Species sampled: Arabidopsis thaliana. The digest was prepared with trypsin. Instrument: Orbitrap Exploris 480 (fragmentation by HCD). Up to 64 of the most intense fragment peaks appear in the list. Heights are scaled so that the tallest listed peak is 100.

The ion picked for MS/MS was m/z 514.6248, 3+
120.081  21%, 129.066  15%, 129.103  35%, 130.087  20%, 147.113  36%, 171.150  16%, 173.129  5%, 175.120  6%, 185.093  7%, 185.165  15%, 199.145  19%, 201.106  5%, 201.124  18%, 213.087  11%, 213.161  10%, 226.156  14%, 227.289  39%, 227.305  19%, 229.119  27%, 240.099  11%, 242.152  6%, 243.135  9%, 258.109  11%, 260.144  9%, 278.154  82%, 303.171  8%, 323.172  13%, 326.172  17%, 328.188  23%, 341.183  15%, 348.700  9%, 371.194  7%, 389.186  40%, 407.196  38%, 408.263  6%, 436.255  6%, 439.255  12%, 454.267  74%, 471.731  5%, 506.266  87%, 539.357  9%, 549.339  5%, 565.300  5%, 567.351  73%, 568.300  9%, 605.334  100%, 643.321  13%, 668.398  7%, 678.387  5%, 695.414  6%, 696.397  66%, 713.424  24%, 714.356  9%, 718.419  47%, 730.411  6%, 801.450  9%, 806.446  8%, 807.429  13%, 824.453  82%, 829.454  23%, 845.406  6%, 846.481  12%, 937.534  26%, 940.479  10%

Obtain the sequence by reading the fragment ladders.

The precursor m/z of 514.6248 at charge 3+ translates to a neutral mass of 1540.853 Da.

Take water plus a proton (19.018) as the start and read the y series from the C-terminus:
y1 147.113: +128.095 = K
y2 278.154: +131.041 = M
y3 407.196: +129.042 = E
y4 506.266: +99.070 = V
y5 605.334: +99.068 = V
y6 718.419: +113.085 = L/I
y7 846.481: +128.062 = Q
Delta mass, final y ion to intact peptide (MH+): 695.38 = a gap, left open

Beginning at a proton (1.007), read the b ions from the N-terminus:
b2 226.156: +225.149 = a gap, perhaps K + P
b3 341.183: +115.027 = D
b4 454.267: +113.084 = L/I
b5 567.351: +113.084 = L/I
b6 696.397: +129.046 = E
b7 824.453: +128.056 = Q
b8 937.534: +113.081 = L/I

Putting the steps together: [225.149]DLLEQLVVEMK. This is not a full sequence. L = Leu or Ile.

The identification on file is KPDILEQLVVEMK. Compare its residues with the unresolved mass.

Gap 225.149 -> KP (225.148)
Peptide mass: 1540.853 Da (calculated).

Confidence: high
Peak annotations:
m/z 129.103: y(1)-H2O
m/z 130.087: y(1)-NH3
m/z 147.113: y(1)
m/z 171.150: int(VV-CO)
m/z 185.093: int(PD-CO)
m/z 185.165: int(LV-CO)
m/z 199.145: int(VV)
m/z 201.124: int(DI-CO)
m/z 213.087: int(PD)
m/z 213.161: int(LV)
m/z 226.156: b(2)
m/z 229.119: int(DI)
m/z 240.099: int(EQ-H2O)
m/z 242.152: int(QL)
m/z 243.135: int(LE)
m/z 258.109: int(EQ)
m/z 260.144: y(2)-H2O
m/z 278.154: y(2)
m/z 303.171: y(5)++
m/z 323.172: b(3)-H2O
m/z 326.172: int(PDI)
m/z 328.188: int(VVE)
m/z 341.183: b(3)
m/z 348.700: b(6)++
m/z 371.194: int(LEQ)
m/z 389.186: y(3)-H2O
m/z 407.196: y(3)
m/z 436.255: b(4)-H2O
m/z 439.255: int(PDIL)
m/z 454.267: b(4)
m/z 506.266: y(4)
m/z 539.357: a(5)
m/z 549.339: b(5)-H2O
m/z 567.351: b(5)
m/z 568.300: int(PDILE)
m/z 605.334: y(5)
m/z 668.398: a(6)
m/z 678.387: b(6)-H2O
m/z 696.397: b(6)
m/z 718.419: y(6)
m/z 806.446: b(7)-H2O
m/z 807.429: b(7)-NH3
m/z 824.453: b(7)
m/z 829.454: y(7)-NH3
m/z 846.481: y(7)
m/z 937.534: b(8)